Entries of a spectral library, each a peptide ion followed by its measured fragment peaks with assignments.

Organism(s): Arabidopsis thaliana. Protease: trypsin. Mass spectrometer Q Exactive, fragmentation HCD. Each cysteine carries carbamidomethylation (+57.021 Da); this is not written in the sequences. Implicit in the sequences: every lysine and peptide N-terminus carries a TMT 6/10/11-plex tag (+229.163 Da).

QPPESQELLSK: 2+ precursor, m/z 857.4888
<peaks>
173.149 11
175.119 8
175.155 8
226.703 41
226.735 48
230.169 96 = tag ion
247.196 11
248.181 10
324.155 8 = int(PPE)
330.232 51 = a1
358.227 100 = b1
376.274 23 = y1
463.307 28 = y2
576.390 15 = y3
588.338 14
589.332 11
630.857 11
660.410 8
668.291 10 = int(PPESQE)
678.882 24 = y10++
679.380 88
681.375 8 = b4
687.406 17
688.399 31
689.477 17 = y4
781.358 9
782.370 12
786.481 15
787.472 43
818.514 10 = y5
849.484 21
1034.612 14
1200.598 9
1252.682 9
1260.709 19
1339.719 13 = y10-NH3
1356.756 24 = y10
1357.752 81
1557.845 12
1558.855 13
</peaks>
Confidence in the match: confident, 99%

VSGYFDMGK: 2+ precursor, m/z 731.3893
<peaks>
110.071 29
120.080 36 = imm(F)
136.075 16 = imm(Y)
169.134 6
175.118 12
176.159 7
183.149 9
188.159 7
211.143 10
226.719 30
230.169 100 = tag ion
248.180 54
301.242 16 = a1
329.237 16 = b1
376.274 45 = y1
433.293 11 = y2
473.290 7 = b3
475.344 8
553.296 12
564.335 24 = y3
589.382 9
608.362 10 = a4
636.357 6 = b4
653.042 7
653.370 12
653.712 7
679.367 8 = y4
699.410 8
699.940 7
791.399 7
826.439 6
893.438 10
898.448 19 = b6
899.463 9 = b6 M+1
1030.502 9
1133.544 15 = y8
1303.670 6
1304.662 19
1307.654 15
1308.674 9
</peaks>
Confidence in the match: confident, 99%

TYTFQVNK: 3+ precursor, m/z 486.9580
<peaks>
110.073 13
120.083 100 = imm(F)
120.094 6
136.078 16 = imm(Y)
175.122 5
183.117 6
216.149 4
226.702 18
226.734 28
230.174 45 = tag ion
248.184 16
303.226 4 = a1
331.223 14 = b1
359.216 5
376.283 30 = y1
415.257 6
450.266 5
466.295 7 = a2
472.301 4
473.314 8
473.327 8
489.367 4
490.329 42 = y2
494.291 17 = b2
501.295 5
528.343 7
551.317 5
567.346 9 = a3
568.358 5 = a3 M+1
577.327 18 = b3-H2O
583.391 4
589.398 18 = y3
595.340 47 = b3
700.437 8 = y4-NH3
714.415 8 = a4
724.397 4 = b4-H2O
742.408 14 = b4
743.433 8
759.438 5
870.475 7 = b5
</peaks>
Confidence in the match: confident, 99%

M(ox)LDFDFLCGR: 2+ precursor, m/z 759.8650
<peaks>
110.071 16
112.087 8 = imm(R-NH3)
120.080 58 = imm(F)
133.043 11 = imm(C(cam))
136.076 14
158.092 8 = y1-NH3
159.092 9
175.118 27 = y1
226.713 45
230.169 67 = tag ion
248.180 27
285.211 9
313.207 8
372.281 9
375.145 10 = y3-NH3
376.273 23
426.290 8 = b2-CH4SO
431.243 10
533.274 10
541.315 27 = b3-CH4SO
607.860 12
628.382 9
646.356 9
649.370 9
652.319 55 = y5
672.381 25
692.823 22
714.434 8
721.919 16
727.866 100 = prec-CH4SO++
803.413 41 = b5-CH4SO
914.416 35 = y7
950.473 18 = b6-CH4SO
1029.451 9 = y8
1063.561 9 = b7-CH4SO
1142.533 11 = y9
1296.616 11
1297.605 26
1298.590 22
1300.616 19
</peaks>
Confidence in the match: confident, 99%